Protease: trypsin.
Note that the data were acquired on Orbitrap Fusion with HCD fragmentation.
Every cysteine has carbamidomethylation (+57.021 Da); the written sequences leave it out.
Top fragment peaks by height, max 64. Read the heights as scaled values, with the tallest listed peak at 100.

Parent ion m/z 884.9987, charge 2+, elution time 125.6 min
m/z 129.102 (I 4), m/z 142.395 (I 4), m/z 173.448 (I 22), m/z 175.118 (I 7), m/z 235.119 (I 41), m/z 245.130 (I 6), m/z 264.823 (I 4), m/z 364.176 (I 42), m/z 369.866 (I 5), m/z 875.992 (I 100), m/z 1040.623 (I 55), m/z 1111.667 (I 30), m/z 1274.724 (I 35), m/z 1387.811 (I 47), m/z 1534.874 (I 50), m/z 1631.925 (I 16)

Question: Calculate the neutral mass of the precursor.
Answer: The m/z less the proton mass (1.00728), all multiplied by 2, is 1767.983 Da.

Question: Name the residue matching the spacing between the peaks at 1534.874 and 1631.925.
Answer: Difference 97.051, in line with proline (P) (residue mass 97.053).

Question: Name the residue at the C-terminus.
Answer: Arginine, symbol R.

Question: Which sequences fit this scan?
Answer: HPFLYAPTILLWAAR 99%

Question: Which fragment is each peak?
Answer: 175.118 [y1] | 235.119 [b2] | 245.130 [int(PF)] | 364.176 [b3-H2O] | 875.992 [prec-H2O²⁺] | 1040.623 [y9] | 1111.667 [y10] | 1274.724 [y11] | 1387.811 [y12] | 1534.874 [y13] | 1631.925 [y14]

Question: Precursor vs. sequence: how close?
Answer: The m/z should be 884.9985 in theory, so the error is +0.2 ppm.

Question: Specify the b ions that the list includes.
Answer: b2.